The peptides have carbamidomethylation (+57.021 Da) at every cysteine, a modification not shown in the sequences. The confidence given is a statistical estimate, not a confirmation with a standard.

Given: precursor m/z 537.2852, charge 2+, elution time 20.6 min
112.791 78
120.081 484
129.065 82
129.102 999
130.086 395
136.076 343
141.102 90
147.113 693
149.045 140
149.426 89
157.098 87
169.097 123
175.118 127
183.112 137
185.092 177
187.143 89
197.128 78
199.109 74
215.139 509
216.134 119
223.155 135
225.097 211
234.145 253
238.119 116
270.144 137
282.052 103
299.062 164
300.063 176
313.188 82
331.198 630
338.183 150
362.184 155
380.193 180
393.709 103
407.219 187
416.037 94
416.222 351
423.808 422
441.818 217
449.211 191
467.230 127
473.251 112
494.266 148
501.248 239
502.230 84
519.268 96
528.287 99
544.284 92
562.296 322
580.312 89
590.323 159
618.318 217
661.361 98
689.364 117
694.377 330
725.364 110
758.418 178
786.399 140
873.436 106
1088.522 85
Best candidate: EIHSLYPSK
Confidence: high
Precursor error: +0.5 ppm | Matched intensity: 61% | Bonds covered: 7 of 8 | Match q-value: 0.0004 | Neutral mass: 1072.556 Da
Assigned peaks: 147.11 [y1 +K], 234.15 [y2 +S], 331.20 [y3 +P], 494.27 [y4 +Y], 694.38 [y6 +SL], 416.22 [y7(2+) +H], 380.19 [b3 +EIH], 467.23 [b4 +S], 580.31 [b5 +L], 129.10 [y1-H2O], 130.09 [y1-NH3], 216.13 [y2-H2O], 313.19 [y3-H2O], 590.32 [y5-NH3], 407.22 [y7-H2O(2+)], 362.18 [b3-H2O], 449.21 [b4-H2O], 562.30 [b5-H2O], 725.36 [b6-H2O], 215.14 [a2], 157.10 [internal-PS-CO], 185.09 [internal-PS], 225.10 [internal-HS], 338.18 [internal-IHS], 501.25 [internal-HSLY], 136.08 [immonium Y]

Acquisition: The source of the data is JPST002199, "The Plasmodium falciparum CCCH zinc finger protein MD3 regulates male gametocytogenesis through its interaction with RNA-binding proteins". The protease here was trypsin. Method used for fragmentation: HCD.